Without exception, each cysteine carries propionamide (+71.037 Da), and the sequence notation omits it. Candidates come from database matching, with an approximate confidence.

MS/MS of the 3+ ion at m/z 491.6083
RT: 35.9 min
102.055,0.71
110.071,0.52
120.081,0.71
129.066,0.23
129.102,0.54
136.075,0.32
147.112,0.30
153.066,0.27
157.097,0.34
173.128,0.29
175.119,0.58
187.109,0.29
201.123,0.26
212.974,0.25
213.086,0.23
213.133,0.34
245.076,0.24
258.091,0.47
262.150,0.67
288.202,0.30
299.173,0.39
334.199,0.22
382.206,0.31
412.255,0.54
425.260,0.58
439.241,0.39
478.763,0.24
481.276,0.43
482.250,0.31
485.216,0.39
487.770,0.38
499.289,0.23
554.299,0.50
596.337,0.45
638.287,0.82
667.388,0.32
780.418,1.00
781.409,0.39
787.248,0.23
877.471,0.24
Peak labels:
  147.112 y1
  412.255 y4
  780.418 y8
  439.241 y9(2+)
  487.770 y10(2+)
  157.097 b2
  299.173 b4
  499.289 b6
  596.337 b7
  877.471 b10
  201.123 y2-NH3
  382.206 y8-NH3(2+)
  478.763 y10-H2O(2+)
  481.276 b6-H2O
  129.102 a2
Ranking:
1. VGAAVTPPPSPSPPAK, probability 99%
Modified residues: none
Mass error: -0.3 ppm
Matched intensity: 37%
Backbone bonds with an ion: 8 of 15
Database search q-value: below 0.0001
Protein match: Low-density lipoprotein receptor-related protein 2 (LRP2, F1N6H1)
Position in protein: 4603-4618
Order not fixed by the main ion series: V1-G2, V5-T6, P9-S10, P11-S12, P13-A15

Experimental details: Taxon: Bos taurus. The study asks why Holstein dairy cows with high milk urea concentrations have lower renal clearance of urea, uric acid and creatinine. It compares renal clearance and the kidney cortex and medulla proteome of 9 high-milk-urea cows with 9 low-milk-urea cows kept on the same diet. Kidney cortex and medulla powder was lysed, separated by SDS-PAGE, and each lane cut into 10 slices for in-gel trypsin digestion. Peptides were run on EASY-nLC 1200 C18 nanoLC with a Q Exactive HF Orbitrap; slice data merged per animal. Sample details: strain: German Holstein; material: kidney cortex and medulla; medium: total mixed ration, 15% crude protein. Digestion was done with trypsin. Spectrometer: Q Exactive HF.